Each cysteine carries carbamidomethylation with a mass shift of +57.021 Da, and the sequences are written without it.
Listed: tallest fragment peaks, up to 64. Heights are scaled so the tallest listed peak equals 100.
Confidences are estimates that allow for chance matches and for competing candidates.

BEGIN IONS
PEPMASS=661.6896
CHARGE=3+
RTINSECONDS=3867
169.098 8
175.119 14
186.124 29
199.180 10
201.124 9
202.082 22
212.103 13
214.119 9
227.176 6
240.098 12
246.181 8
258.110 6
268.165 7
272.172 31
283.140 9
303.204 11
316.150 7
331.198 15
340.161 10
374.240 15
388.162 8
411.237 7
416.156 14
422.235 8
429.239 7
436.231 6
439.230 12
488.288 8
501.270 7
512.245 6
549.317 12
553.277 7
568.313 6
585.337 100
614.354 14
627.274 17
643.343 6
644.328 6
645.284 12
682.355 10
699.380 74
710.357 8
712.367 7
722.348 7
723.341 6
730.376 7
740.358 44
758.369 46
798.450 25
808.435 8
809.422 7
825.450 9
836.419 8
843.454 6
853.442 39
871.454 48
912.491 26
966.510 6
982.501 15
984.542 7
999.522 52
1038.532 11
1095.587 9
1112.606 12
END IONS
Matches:
1) EQGKSDIIISNVNPNAGVK	99%
Calculated monoisotopic mass: 1982.0433 Da
Mass error: +1.9 ppm
Cleavages seen: 13 of 18
Order taken from the database: E1-Q2, G3-D6, V18-K19
Peak annotations:
585.337,y6
699.380,y7
999.522,y10
871.454,b8
758.369,b7
740.358,b7-H2O
853.442,b8-H2O
186.124,int(GK)
912.491,y9
798.450,y8
202.082,int(SN)
627.274,b6-H2O
374.240,y4
982.501,y10-NH3
212.103,int(NP)
1112.606,y11
645.284,b6
439.230,int(PNAGV)
240.098,b2-H2O
303.204,y3
682.355,y7-NH3
340.161,int(PNAG)
199.180,int(II-CO)
214.119,int(NV)
201.124,int(IS)
283.140,int(PNA)
1095.587,y11-NH3
488.288,y5
246.181,y2
316.150,int(SDI)
984.542,b9
730.376,a7
512.245,b5-H2O
258.110,b2
227.176,int(II)
568.313,y6-NH3
436.231,b8²⁺
843.454,a8

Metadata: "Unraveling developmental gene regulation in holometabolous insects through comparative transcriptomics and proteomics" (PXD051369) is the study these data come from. Sample from Bombyx mori. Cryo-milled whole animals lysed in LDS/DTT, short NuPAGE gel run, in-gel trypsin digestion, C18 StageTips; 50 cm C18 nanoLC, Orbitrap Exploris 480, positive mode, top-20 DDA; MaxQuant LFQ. Peptides were produced with trypsin as the protease. Fragmentation: HCD; instrument: Orbitrap Exploris 480.